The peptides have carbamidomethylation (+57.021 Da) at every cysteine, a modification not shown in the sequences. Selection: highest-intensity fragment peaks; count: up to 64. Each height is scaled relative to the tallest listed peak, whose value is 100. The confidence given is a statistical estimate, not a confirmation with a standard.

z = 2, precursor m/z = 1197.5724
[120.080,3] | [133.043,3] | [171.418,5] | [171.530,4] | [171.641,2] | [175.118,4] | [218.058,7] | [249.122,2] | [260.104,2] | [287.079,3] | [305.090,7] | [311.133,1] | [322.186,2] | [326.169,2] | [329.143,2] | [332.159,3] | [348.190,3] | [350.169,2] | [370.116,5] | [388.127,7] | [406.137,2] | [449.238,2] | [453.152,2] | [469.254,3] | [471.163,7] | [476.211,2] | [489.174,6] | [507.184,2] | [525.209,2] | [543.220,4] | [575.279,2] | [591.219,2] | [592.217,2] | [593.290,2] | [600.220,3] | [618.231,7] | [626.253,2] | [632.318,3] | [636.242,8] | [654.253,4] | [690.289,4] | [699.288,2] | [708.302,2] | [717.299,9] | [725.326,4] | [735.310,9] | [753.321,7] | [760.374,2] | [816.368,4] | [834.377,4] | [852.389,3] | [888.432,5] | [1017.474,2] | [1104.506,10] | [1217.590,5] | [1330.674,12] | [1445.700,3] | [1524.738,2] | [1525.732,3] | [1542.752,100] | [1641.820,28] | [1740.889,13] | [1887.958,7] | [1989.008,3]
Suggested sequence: CGSTTFVVPDLISEQQYFFR
Chance of being right: 0.99
Mods: only the fixed ones | Theoretical neutral mass: 2393.1362 Da | Precursor mass error: -2.5 ppm | Neutral mass: 2393.130 Da
Explained peaks: immonium F at 120.080 | a1 at 133.043 | y1 at 175.118 | b2 at 218.058 | internal TF at 249.122 | b3-H2O at 287.079 | b3 at 305.090 | y2 at 322.186 | internal PDL at 326.169 | internal TTF-H2O at 332.159 | internal TFV at 348.190 | internal TTF at 350.169 | b4-H2O at 388.127 | b4 at 406.137 | internal TTFV at 449.238 | y3 at 469.254 | b5-H2O at 489.174 | b5 at 507.184 | y4 at 632.318 | b6-H2O at 636.242 | b6 at 654.253 | a7 at 725.326 | b7-H2O at 735.310 | b7 at 753.321 | y5 at 760.374 | b8-H2O at 834.377 | b8 at 852.389 | y6 at 888.432 | y7 at 1017.474 | y8 at 1104.506 | y9 at 1217.590 | y10 at 1330.674 | y11 at 1445.700 | y12-H2O at 1524.738 | y12-NH3 at 1525.732 | y12 at 1542.752 | y13 at 1641.820 | y14 at 1740.889 | y15 at 1887.958 | y16 at 1989.008

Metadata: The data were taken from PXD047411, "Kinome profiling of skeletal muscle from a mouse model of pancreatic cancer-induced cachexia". Sample: Mus musculus. Sample conditions: strain: C57BL/6J; material: quadriceps muscle; extract: multiplexed kinase inhibitor bead enrichment. Protein digestion was performed with trypsin. How were the spectra acquired? On Q Exactive HF, using HCD.